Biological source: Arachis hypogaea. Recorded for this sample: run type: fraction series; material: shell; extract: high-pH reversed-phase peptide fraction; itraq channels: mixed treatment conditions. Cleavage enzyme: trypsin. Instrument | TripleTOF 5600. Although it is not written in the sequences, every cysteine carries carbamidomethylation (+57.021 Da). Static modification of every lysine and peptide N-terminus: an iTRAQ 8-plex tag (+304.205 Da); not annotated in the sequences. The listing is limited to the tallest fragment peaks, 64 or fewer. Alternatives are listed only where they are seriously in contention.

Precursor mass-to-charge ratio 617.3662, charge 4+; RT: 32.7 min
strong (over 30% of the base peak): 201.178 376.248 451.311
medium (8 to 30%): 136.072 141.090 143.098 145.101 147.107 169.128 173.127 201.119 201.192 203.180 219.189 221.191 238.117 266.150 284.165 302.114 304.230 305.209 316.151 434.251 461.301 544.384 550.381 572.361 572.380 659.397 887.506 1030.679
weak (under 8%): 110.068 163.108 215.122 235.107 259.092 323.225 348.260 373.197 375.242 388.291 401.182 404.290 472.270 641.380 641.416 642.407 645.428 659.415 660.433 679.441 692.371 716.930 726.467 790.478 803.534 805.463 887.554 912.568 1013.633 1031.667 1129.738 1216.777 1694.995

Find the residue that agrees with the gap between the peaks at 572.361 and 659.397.
They sit 87.036 apart, and that matches serine (S) (residue mass 87.032).

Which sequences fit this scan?
APVSLDFDTSVFKK
How sure: very high, 99%
Also possible: none in contention

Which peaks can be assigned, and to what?
451.311 → y1 +K
1030.679 → y3 +FK
1129.738 → y4 +V
1216.777 → y5 +S
659.415 → y6++ +T
716.930 → y7++ +D
376.248 → b1 +A
572.361 → b3 +PV
659.397 → b4 +S
887.506 → b6 +LD
316.151 → int SLD
679.441 → int VFK
305.209 → cleaved tag

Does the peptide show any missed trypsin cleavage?
It contains 1, located after K13.